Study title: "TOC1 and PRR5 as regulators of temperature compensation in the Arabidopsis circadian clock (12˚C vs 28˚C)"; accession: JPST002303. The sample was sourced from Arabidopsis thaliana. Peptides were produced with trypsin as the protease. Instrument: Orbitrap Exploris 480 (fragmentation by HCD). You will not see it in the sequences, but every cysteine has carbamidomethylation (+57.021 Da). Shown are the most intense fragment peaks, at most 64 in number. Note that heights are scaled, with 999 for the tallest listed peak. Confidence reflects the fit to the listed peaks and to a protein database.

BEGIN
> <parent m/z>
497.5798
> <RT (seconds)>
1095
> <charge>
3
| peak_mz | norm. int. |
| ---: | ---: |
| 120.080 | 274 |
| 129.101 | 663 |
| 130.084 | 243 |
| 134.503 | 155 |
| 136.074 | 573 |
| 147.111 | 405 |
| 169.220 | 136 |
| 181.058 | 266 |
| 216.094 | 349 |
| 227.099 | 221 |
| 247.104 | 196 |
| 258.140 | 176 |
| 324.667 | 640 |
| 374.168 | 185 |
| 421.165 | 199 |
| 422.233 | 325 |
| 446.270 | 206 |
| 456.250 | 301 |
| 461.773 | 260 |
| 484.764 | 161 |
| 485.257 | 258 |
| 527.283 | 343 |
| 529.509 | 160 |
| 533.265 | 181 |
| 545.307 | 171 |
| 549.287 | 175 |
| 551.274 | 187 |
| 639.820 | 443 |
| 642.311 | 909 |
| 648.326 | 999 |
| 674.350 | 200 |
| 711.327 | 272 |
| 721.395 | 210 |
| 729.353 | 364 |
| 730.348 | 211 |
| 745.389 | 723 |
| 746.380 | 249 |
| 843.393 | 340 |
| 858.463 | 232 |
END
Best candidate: IRGEADSNPEFQK (0.99)
Modifications: none | Calculated monoisotopic mass: 1489.7161 Da | Error: +1.0 ppm | Cleavages seen: 7 of 12 | Neutral mass: 1489.718 Da
Peak annotations:
  120.080 imm. F
  129.101 y1-H2O
  130.084 y1-NH3
  147.111 y1
  227.099 int PE
  258.140 y2-NH3
  324.667 y5++
  374.168 int PEF
  422.233 y3
  456.250 b4
  527.283 b5
  533.265 y4-H2O
  551.274 y4
  642.311 b6
  648.326 y5
  711.327 b7-H2O